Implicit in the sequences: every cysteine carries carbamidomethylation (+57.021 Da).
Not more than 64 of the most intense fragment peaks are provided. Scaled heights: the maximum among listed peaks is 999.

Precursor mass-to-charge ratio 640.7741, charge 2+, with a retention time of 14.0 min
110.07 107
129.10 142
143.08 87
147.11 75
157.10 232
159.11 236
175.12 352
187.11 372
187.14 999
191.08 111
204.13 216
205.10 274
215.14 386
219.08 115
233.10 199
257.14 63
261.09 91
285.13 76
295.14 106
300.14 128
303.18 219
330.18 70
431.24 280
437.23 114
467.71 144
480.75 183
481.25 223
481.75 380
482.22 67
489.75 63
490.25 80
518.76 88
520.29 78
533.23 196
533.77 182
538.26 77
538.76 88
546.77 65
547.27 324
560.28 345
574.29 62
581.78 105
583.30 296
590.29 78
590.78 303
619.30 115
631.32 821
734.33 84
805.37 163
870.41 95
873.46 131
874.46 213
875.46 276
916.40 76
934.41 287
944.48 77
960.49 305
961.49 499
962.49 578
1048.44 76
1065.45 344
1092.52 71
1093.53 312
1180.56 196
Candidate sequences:
1) TMNPNYM(ox)EHK | probable, 90%
Precursor mass error: +0.9 ppm; Neutral mass: 1279.534 Da; Residues the ladder does not order: T1-M2, P4-H9
Interpreted peaks: 110.07 = imm(H), 129.10 = y1-H2O, 147.11 = y1, 205.10 = a2, 233.10 = b2, 467.71 = y7++, 870.41 = y7-CH4SO, 916.40 = y7-H2O, 934.41 = y7, 1048.44 = y8
Likely co-fragmented peptide: TIMEADKDGDGK/2 at m/z 640.29, with 204.13 = y2, 215.14 = b2, 619.30 = y6, 734.33 = y7, 805.37 = y8, 1065.45 = y10

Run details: The sample derives from Phaffia rhodozyma. Sample conditions: strain: CBS 6938; material: cells; time: 12 h culture; extract: K-ε-GG ubiquitin remnant peptide enrichment. The enzyme used for digestion was trypsin. The measurements used Q Exactive HF-X as the mass spectrometer and HCD for fragmentation.